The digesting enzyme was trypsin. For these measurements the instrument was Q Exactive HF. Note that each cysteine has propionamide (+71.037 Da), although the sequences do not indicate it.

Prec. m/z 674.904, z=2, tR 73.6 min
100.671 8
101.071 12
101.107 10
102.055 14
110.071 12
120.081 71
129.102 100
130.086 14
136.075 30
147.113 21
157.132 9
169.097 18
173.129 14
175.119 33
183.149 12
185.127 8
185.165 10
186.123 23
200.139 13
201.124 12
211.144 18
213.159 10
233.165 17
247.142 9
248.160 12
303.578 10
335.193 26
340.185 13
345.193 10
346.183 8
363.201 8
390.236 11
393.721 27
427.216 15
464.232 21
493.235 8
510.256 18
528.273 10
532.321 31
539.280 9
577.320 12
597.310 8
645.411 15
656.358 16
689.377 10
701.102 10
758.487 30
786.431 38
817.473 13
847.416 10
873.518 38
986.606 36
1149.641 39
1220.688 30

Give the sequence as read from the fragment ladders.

Precursor: m/z 674.904; charge: 2+; neutral mass: 1347.793 Da.

y ions read from the C-terminal end; the starting point is water plus a proton (19.018):
y1 175.119: +156.101 = R
y(n) 532.321: +357.202 = a gap that this step does not resolve
y(n) 645.411: +113.090 = L/I
y(n) 758.487: +113.076 = L/I
y(n) 873.518: +115.031 = D
y(n) 986.606: +113.088 = L/I
y(n) 1220.688: +234.082 = a gap that could be A + Y, or F + S, or M(+15.99) + S
Between the last y ion and the whole peptide (MH+): 128.11 = K

b-ion series, N-terminus onward, starting at 1.007 (a proton):
b2 200.139: +199.132 = a gap that could be A + K
b3 363.201: +163.062 = Y
b(n) 817.473: +454.272 = a gap that this step does not resolve

Joining the ladders at b 200.139 and y 1220.688: 71.02 = A

That gives KAYLDLL<gap 357.202>R; these steps do not settle the rest. Each L may be isoleucine.

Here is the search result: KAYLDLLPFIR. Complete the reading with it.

PFI weighs 357.205, for the gap of 357.202.
Total: 1347.791 Da calculated, 1347.793 Da from the precursor.

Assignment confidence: confident
Matched peaks: F immonium 120.081, y7 873.518, y8 986.606, y1 175.119, y4 532.321, y6 758.487, y10 1220.688, Y immonium 136.075, y5 645.411, b7 817.473, b2 200.139, b3-H2O 345.193, a1 101.107, b3 363.201